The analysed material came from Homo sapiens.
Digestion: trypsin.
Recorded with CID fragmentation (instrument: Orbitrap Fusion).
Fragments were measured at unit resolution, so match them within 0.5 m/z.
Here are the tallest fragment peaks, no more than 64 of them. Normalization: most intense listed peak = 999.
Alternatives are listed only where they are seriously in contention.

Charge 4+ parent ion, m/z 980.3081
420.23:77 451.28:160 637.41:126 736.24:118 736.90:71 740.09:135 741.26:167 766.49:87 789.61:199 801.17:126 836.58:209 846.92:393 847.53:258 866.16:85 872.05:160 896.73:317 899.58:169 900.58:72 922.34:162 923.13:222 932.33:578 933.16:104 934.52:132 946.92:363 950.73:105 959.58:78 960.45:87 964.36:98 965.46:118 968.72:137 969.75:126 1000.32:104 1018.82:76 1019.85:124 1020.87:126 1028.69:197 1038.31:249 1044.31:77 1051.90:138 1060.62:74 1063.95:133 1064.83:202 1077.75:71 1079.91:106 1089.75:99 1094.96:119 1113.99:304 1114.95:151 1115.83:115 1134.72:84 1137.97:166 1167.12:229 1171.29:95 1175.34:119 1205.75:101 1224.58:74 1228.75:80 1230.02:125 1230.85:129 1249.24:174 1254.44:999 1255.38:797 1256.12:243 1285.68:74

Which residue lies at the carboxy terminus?
That is lysine (K).

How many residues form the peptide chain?
Residues: 25.

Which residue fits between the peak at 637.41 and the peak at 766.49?
The gap is 129.08, which matches glutamate (E), residue mass 129.04.

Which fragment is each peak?
| m/z | ion |
|---|---|
| 451.28 | y(1) +K[TMTpro] |
| 637.41 | y(3) +EG |
| 766.49 | y(4) +E |
| 801.17 | y(8) 2+ |
| 836.58 | y(9) 2+ +A |
| 872.05 | y(10) 2+ +A |
| 1028.69 | y(13) 2+ +VIT |
| 1063.95 | y(14) 2+ +A |
| 1113.99 | y(15) 2+ +V |
| 1171.29 | y(16) 2+ +D |
| 1285.68 | y(18) 2+ +EV |
| 1044.31 | y(20) 3+ +K[TMTpro]E |
| 420.23 | b(1) +[TMTpro]-D |
| 740.09 | b(8) 2+ |
| 789.61 | b(9) 2+ +V |
| 846.92 | b(10) 2+ +D |
| 896.73 | b(11) 2+ +V |
| 932.33 | b(12) 2+ +A |
| 1038.31 | b(14) 2+ +VI |
| 1224.58 | b(18) 2+ |
| 1051.90 | b(21) 3+ +C[Carbamidomethyl]LK[TMTpro] |

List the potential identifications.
{"[TMTpro]-DVGLVK[TMTpro]EEVDVAVITAAEC[Carbamidomethyl]LK[TMTpro]EEGK[TMTpro]": "99%"}

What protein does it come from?
Zinc finger FYVE domain-containing protein 16 (ZFYVE16, Q7Z3T8), residues 274 to 298.

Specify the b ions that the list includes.
b1, b8, b9, b10, b11, b12, b14, b18 and b21.

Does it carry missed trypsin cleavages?
2, after K6 and K21.